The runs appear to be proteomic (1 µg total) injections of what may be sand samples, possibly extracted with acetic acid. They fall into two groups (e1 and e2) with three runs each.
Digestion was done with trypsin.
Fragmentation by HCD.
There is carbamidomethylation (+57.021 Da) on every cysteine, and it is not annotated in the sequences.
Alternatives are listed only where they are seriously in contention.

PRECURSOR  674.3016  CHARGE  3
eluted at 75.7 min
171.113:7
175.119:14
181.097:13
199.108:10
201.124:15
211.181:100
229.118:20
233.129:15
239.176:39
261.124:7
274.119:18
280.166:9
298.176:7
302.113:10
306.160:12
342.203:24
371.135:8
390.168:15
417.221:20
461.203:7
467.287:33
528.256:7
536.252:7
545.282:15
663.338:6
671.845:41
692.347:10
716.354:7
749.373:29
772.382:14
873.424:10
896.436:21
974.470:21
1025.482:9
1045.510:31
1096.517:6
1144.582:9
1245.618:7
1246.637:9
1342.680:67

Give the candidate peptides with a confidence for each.
DWSFPYEAEFGFQGGQR - 99%

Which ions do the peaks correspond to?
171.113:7 ?
175.119:14 y1
181.097:13 ?
199.108:10 ?
201.124:15 ?
211.181:100 ?
229.118:20 ?
233.129:15 ?
239.176:39 ?
261.124:7 ?
274.119:18 a2
280.166:9 ?
298.176:7 ?
302.113:10 b2
306.160:12 ?
342.203:24 ?
371.135:8 b3-H2O
390.168:15 internal-PYE
417.221:20 y4
461.203:7 internal-PYEA
467.287:33 ?
528.256:7 y5-NH3
536.252:7 ?
545.282:15 y5
663.338:6 ?
671.845:41 ?
692.347:10 y6
716.354:7 ?
749.373:29 y7
772.382:14 ?
873.424:10 ?
896.436:21 y8
974.470:21 ?
1025.482:9 y9
1045.510:31 ?
1096.517:6 y10
1144.582:9 ?
1245.618:7 ?
1246.637:9 ?
1342.680:67 ?

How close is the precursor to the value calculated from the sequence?
From the calculated m/z, 674.2990, an error of +3.9 ppm follows.